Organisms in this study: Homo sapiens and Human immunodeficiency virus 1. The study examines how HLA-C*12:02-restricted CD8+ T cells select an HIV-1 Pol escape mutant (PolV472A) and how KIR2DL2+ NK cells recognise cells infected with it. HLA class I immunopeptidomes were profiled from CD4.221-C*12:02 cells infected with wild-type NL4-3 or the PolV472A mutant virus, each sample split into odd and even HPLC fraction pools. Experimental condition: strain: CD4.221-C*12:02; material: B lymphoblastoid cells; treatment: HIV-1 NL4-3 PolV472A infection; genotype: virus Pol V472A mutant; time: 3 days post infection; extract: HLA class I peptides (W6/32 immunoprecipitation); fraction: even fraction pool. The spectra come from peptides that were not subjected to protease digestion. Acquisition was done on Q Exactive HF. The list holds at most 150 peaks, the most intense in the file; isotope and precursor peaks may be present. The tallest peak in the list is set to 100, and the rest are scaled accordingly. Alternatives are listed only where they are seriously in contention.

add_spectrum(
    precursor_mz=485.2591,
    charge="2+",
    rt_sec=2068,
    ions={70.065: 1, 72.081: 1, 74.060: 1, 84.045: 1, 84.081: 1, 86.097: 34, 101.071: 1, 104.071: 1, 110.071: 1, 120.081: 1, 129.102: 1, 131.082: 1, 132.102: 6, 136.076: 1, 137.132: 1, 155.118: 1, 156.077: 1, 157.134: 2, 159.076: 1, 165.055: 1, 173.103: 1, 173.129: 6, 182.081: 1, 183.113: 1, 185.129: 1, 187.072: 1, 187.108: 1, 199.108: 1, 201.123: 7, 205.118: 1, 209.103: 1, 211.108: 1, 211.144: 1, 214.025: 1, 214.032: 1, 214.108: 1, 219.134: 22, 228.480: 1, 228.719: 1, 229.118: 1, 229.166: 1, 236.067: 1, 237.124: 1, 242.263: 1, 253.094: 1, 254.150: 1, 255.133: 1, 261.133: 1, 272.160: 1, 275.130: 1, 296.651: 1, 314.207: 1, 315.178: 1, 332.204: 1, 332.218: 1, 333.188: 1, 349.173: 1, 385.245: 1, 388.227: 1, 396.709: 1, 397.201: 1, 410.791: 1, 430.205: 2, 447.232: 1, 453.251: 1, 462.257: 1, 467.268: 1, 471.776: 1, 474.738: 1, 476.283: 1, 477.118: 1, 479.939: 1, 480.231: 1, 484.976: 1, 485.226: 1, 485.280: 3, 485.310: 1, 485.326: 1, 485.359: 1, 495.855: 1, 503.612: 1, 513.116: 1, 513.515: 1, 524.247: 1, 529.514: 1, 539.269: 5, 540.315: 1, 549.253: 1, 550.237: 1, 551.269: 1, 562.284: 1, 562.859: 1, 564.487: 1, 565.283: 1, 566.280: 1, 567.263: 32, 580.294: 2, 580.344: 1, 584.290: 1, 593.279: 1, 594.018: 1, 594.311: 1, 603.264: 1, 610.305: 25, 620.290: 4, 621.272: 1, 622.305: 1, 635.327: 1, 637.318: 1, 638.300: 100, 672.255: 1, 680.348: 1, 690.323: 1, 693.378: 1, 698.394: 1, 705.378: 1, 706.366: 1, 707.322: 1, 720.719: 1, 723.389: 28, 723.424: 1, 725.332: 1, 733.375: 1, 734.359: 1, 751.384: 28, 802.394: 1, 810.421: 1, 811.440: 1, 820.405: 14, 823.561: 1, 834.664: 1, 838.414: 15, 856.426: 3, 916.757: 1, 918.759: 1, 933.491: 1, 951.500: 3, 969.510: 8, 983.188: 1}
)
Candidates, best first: {"SARDHAISL": 0.99}
PTMs: none | Chemical formula: C40H68N14O14 | Mass error: -0.3 ppm | Share of listed intensity explained: 89% | Backbone bonds with an ion: 7 of 8 | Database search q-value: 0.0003 | Taxon: Homo sapiens | Observed mass: 968.504 Da
Fragment matches: 86.10 [imm L/I], 110.07 [imm H], 131.08 [a2], 132.10 [y1], 157.13 [internal-AI-CO], 159.08 [b2], 185.13 [internal-AI], 201.12 [y2-H2O], 209.10 [internal-HA], 219.13 [y2], 253.09 [internal-DH], 254.15 [internal-AIS-H2O], 272.16 [internal-AIS], 275.13 [b5-H2O 2+], 314.21 [y3-H2O], 315.18 [b3], 332.22 [y3], 385.25 [y4-H2O], 430.21 [b4], 480.23 [internal-ARDH], 539.27 [a5], 540.32 [y5], 549.25 [b5-H2O], 550.24 [b5-NH3], 567.26 [b5], 610.31 [a6], 620.29 [b6-H2O], 621.27 [b6-NH3], 638.30 [b6], 723.39 [a7], 733.38 [b7-H2O], 734.36 [b7-NH3], 751.38 [b7], 810.42 [a8], 811.44 [y7], 820.41 [b8-H2O], 838.41 [b8], 969.51 [precursor]